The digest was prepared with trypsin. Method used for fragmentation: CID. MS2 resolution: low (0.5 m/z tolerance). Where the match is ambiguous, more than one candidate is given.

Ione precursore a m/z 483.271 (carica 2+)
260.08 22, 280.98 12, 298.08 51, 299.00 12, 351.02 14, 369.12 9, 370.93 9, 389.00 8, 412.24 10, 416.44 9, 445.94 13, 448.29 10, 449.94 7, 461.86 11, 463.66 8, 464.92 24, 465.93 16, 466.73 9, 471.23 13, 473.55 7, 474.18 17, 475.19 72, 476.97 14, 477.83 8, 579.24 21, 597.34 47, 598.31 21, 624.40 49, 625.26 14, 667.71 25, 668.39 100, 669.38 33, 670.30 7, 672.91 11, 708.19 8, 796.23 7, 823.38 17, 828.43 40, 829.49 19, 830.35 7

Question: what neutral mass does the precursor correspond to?
Take the m/z, subtract 1.00728, multiply what remains by 2, and you get 964.527 Da.

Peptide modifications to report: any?
Yes, carbamidomethylation on C2.

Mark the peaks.
298.08 -> b2 | 351.02 -> b3-H2O | 369.12 -> b3 | 474.18 -> precursor-H2O²⁺ | 475.19 -> precursor-NH3²⁺ | 579.24 -> b5 | 597.34 -> y5 | 598.31 -> y5+i | 668.39 -> y6 | 669.38 -> y6+i | 828.43 -> y7 | 829.49 -> y7+i

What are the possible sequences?
* HC(cam)APIVLR 0.99

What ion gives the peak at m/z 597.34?
The ion y5 gives the peak at m/z 597.34; it corresponds to the last 5 residues (PIVLR), charge 1+.

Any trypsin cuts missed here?
There are none.

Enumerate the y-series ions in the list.
y5, y6 and y7.